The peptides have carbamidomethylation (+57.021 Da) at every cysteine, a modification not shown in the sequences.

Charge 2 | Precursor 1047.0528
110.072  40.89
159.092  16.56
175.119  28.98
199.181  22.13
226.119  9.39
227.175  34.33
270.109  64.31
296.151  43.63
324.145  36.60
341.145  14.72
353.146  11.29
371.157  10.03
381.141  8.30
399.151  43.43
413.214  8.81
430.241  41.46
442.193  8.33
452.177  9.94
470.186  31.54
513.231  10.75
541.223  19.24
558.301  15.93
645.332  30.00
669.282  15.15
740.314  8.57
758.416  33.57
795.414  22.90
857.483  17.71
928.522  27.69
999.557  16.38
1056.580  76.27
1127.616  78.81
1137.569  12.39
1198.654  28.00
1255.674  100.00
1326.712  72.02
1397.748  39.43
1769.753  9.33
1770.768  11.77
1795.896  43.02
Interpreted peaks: [(175.119, "y1"), (430.241, "y4"), (558.301, "y6"), (645.332, "y7"), (758.416, "y8"), (857.483, "y9"), (928.522, "y10"), (999.557, "y11"), (1056.580, "y12"), (1127.616, "y13"), (1198.654, "y14"), (1255.674, "y15"), (1326.712, "y16"), (1397.748, "y17"), (1795.896, "y21"), (227.175, "b2"), (413.214, "y4-NH3"), (199.181, "a2"), (226.119, "APG internal"), (270.109, "PGD internal"), (341.145, "APGD internal"), (399.151, "PGDE internal"), (470.186, "PGDEA internal"), (541.223, "PGDEAA internal")]
Ranked matches: {"LLAPGDEAAGAAGAAVLSGAPSAR": "confident, 99%"}
Modified residues: none; Chemical formula: C89H149N27O31; Precursor error: -0.1 ppm; Explained intensity: 76%; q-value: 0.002; Order not fixed by the main ion series: P4-E7, G19-A20, P21-A23

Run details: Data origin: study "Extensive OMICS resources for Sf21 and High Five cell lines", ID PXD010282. Species listed for the study: Spodoptera frugiperda and Trichoplusia ni. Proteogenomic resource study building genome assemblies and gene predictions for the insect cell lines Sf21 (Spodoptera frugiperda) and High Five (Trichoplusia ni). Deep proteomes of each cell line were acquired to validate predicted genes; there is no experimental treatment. Sample details: strain: Sf21; material: cells; extract: tryptic peptides, high pH reversed-phase prefractionated; method: MaxQuant Andromeda peak list, HCD FTMS. The proteins were cleaved with trypsin. The software merged each recognised isotope cluster into one peak at charge 1.